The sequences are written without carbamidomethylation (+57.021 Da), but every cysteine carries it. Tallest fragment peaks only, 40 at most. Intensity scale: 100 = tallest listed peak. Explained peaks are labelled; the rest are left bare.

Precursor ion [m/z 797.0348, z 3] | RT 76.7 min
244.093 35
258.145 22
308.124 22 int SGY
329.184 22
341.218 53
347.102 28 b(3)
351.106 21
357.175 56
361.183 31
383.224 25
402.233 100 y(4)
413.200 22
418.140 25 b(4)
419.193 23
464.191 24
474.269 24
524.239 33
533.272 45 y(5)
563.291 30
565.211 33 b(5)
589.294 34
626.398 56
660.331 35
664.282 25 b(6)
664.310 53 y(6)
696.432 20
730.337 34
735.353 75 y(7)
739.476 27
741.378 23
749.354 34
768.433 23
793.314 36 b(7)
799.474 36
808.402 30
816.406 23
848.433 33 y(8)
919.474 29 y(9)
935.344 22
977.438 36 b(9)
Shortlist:
* ACDAFVELADASGYALAMMPSAK [99%]
Molecular formula: C103H161N25O34S3; Error: +1.1 ppm; Order taken from the database: A1-D3, L8-A9, D10-Y14, P20-K23

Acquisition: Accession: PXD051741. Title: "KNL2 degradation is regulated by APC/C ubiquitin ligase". The sample is from Arabidopsis thaliana. Sample details: extract: IgG bead affinity purification, in-gel tryptic digest. Proteins were subjected to digestion with trypsin. The instrument used was maXis.